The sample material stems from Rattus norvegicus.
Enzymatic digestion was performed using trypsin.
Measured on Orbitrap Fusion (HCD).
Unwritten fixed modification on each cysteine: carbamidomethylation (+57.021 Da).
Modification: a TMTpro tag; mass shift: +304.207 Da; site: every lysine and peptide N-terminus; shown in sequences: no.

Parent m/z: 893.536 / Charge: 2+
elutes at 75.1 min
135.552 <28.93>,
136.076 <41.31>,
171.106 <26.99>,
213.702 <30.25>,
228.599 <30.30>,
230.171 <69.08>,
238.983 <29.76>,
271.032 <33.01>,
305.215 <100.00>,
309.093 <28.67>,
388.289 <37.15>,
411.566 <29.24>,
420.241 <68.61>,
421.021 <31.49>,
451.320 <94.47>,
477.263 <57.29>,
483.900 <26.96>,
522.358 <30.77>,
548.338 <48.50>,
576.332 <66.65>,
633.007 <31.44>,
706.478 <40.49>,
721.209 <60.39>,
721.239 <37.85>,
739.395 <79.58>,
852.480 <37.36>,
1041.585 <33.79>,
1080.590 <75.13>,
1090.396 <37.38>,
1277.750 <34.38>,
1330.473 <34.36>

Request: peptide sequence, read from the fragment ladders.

The 2+ precursor ion, m/z 893.536, has neutral mass 1785.057 Da.

Here is the y series, read from the C-terminus and starting from water plus a proton (19.018):
y1 451.320: +432.302 = K(+304.21)
y2 522.358: +71.038 = A
y4 706.478: +184.120 = a gap consistent with A + L/I
From the final y ion to the full peptide (MH+): 1079.59 = a gap, not read here

From the N-terminus, the b series, with one proton (1.007) as its origin:
b1 420.241: +419.234 = D with the terminal +304.21
b2 477.263: +57.022 = G
b3 576.332: +99.069 = V
b4 739.395: +163.063 = Y
b5 852.480: +113.085 = L/I
b7 1080.590: +228.110 = a gap consistent with D + L/I, or E + V, or M + P

Result: DGVYL<gap 228.110><gap 184.120>AK, incomplete where a mass is shown. Any L could be I.

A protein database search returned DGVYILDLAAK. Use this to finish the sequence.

228.110 = LD (calculated 228.111)
184.120 = LA (calculated 184.121)
Calculated mass 1785.053 Da; observed 1785.057 Da.

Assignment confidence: high
Peak identities:
Y immonium: 136.08
cleaved tag: 305.22
b1: 420.24
y1: 451.32
b2: 477.26
y2: 522.36
a3: 548.34
b3: 576.33
y4: 706.48
b4: 739.40
b5: 852.48
b7: 1080.59